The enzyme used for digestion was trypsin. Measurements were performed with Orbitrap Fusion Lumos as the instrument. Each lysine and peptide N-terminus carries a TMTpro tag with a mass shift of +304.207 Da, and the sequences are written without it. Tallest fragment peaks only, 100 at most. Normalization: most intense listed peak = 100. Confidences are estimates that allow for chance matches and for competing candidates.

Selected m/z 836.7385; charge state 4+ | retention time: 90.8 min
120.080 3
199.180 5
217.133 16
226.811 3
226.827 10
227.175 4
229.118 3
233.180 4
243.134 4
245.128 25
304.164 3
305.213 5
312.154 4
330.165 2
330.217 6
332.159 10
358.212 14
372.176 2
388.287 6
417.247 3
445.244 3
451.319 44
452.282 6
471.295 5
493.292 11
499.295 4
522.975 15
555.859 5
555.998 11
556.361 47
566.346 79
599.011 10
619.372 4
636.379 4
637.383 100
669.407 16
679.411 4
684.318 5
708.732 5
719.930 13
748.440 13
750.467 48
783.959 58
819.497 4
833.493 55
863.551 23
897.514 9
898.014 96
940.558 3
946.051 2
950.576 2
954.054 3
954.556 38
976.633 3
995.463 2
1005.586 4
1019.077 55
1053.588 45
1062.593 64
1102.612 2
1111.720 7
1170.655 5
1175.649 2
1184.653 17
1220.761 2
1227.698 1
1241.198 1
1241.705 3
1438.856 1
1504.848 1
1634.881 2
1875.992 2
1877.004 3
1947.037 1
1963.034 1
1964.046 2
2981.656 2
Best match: FINKPETGAVELESPFILLADK (prob. 99%)
Monoisotopic mass: 3342.9261 Da
Intensity explained: 86%
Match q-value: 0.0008
Neutral mass: 3342.925 Da
Termini: one end was not made by the enzyme
Order not shown by the fragments: I2-N3, P5-E6, P15-F16
Fragment assignments:
- 637.38: y3
- 898.01: b11++
- 566.35: y2
- 1062.59: b14++
- 783.96: b9++
- 1019.08: b13++
- 833.49: b10++
- 750.47: y4
- 556.36: b4++
- 1053.59: b14-H2O++
- 451.32: y1
- 954.56: b12++
- 245.13: internal PF
- 863.55: y5
- 1184.65: b16++
- 217.13: internal PF-CO
- 669.41: b6++
- 358.21: internal PFI
- 719.93: b7++
- 748.44: b8++
- 332.16: internal SPF
- 1111.72: b4
- 452.28: b1
- 305.21: cleaved tag
- 199.18: internal IL-CO
- 471.30: internal PFIL
- 227.18: internal IL
- 312.15: internal LES-H2O
- 243.13: internal EL
- 679.41: b3
- 619.37: y3-H2O
- 976.63: y6
- 445.24: internal SPFI
- 120.08: imm. F
- 1241.71: b17++ iso1
- 229.12: internal VE
- 1102.61: b15-NH3++
- 330.17: internal LES
- 1220.76: y8
- 372.18: internal ELE
- 946.05: b12-NH3++
- 1175.65: b16-H2O++
- 1241.20: b17++
- 1438.86: b7